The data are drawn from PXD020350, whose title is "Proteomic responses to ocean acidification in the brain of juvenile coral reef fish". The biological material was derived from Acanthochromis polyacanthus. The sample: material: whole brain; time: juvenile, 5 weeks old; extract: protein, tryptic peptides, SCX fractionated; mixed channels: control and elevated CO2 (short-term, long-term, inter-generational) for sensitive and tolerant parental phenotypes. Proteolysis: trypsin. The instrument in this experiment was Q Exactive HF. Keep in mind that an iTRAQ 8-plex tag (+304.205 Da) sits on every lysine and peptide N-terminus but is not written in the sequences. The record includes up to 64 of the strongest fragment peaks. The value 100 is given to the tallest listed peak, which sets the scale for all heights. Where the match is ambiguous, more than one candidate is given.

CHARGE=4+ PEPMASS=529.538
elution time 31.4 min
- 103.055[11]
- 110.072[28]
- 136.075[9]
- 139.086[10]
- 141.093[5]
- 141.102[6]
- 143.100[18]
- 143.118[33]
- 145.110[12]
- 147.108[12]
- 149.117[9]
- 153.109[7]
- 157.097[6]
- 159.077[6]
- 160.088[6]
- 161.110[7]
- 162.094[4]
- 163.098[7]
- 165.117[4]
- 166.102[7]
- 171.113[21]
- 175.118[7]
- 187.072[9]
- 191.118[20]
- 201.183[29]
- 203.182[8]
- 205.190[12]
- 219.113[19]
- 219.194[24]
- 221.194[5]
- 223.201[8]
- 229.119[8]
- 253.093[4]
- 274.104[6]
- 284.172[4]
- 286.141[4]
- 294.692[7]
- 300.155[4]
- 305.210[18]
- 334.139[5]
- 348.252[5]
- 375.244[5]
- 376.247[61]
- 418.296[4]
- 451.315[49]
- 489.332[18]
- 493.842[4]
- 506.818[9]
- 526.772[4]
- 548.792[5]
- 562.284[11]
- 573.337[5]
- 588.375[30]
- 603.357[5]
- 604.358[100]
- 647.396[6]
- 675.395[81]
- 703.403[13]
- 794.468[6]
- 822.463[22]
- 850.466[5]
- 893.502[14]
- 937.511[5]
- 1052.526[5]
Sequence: ALDAFAVADSFDHK
Conf.: very high, 99%
Modified residues: only the fixed ones | Matched intensity: 69% | Cleavages seen: 13 of 13 | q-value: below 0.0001 | Organism: Acanthochromis polyacanthus | Precursor neutral mass: 2114.123 Da
Explained peaks: 604.358 = b3; 675.395 = b4; 376.247 = b1; 451.315 = y1; 143.118 = int(AV-CO); 588.375 = y2; 110.072 = immonium H; 822.463 = b5; 171.113 = int(AV); 191.118 = int(AF-CO); 219.113 = int(AF); 305.210 = cleaved tag; 489.332 = b2; 893.502 = b6; 703.403 = y3; 562.284 = y7²⁺; 187.072 = int(DA); 229.119 = int(LD); 294.692 = y2²⁺; 274.104 = int(ADS); 647.396 = a4; 794.468 = a5; 159.077 = int(DA-CO); 850.466 = y4; 334.139 = int(DAF); 1052.526 = y6; 348.252 = a1; 937.511 = y5; 526.772 = y6²⁺; 300.155 = int(LDA); 253.093 = int(DH)